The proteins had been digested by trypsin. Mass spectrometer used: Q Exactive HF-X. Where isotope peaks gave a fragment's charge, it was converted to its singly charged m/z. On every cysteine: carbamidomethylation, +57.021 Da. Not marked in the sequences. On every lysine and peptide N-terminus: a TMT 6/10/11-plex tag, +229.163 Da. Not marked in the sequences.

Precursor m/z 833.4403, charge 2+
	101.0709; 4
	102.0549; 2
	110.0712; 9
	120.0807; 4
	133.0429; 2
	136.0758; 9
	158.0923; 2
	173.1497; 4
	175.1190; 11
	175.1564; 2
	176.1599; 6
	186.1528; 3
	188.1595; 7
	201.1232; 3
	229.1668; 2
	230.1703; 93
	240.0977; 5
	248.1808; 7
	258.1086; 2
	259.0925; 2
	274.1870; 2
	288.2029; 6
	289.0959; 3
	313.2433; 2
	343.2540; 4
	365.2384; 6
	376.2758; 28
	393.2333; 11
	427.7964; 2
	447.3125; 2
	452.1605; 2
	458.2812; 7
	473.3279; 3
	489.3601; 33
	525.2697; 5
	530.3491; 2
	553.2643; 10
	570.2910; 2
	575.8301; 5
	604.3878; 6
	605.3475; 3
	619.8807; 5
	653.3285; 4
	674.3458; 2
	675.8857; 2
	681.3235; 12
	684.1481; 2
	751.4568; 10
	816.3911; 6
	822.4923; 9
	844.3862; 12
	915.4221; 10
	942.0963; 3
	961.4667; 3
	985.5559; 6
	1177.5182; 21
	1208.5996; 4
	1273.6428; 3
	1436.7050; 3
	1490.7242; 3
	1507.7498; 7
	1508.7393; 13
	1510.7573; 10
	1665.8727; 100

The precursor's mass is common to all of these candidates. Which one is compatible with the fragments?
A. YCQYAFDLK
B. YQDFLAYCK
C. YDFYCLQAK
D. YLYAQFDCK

A. The number of matched b and y ions is 13 for A, 3 for B, 4 for C and 3 for D.

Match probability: 0.99
Peak labels:
m/z 101.0709: immonium Q
m/z 120.0807: immonium F
m/z 133.0429: immonium C(cam)
m/z 136.0758: immonium Y
m/z 230.1703: intact tag
m/z 365.2384: a1
m/z 376.2758: y1
m/z 393.2333: b1
m/z 452.1605: internal CQY
m/z 489.3601: y2
m/z 525.2697: a2
m/z 553.2643: b2
m/z 604.3878: y3
m/z 653.3285: a3
m/z 681.3235: b3
m/z 751.4568: y4
m/z 816.3911: a4
m/z 822.4923: y5
m/z 844.3862: b4
m/z 915.4221: b5
m/z 985.5559: y6
m/z 1177.5182: b7
m/z 1273.6428: y8
m/z 1665.8727: parent